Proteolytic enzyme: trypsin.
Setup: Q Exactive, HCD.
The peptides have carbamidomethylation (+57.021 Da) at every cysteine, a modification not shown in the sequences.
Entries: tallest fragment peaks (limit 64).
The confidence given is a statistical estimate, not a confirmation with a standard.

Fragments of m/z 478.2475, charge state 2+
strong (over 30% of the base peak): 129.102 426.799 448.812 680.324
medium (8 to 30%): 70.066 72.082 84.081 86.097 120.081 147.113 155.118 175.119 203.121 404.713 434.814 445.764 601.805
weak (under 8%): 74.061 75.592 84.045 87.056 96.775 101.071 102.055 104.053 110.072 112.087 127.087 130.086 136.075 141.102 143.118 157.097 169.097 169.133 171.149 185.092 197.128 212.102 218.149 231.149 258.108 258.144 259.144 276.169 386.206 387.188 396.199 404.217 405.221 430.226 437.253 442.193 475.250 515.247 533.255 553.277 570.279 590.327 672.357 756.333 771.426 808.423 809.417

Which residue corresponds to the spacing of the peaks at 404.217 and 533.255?
Gap of 129.038 observed, consistent with residue mass 129.043 for glutamate (E).

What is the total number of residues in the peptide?
7 residues in total.

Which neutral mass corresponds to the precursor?
954.480 Da, found by subtracting 1.00728 from the m/z and multiplying the difference by 2.

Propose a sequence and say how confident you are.
FKFEQEK
Conf.: 0.99

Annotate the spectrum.
147.11 = y1; 404.22 = y3; 533.26 = y4; 680.32 = y5; 808.42 = y6; 404.71 = y6^2; 276.17 = b2; 129.10 = y1-H2O; 130.09 = y1-NH3; 258.14 = y2-H2O; 386.21 = y3-H2O; 387.19 = y3-NH3; 515.25 = y4-H2O; 396.20 = y6-NH3^2; 259.14 = b2-NH3; 84.05 = Imm-E-H2O; 84.08 = Imm-K-NH3; 101.07 = Imm-Q; 102.06 = Imm-E; 120.08 = Imm-F

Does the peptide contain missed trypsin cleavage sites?
1 (after K2).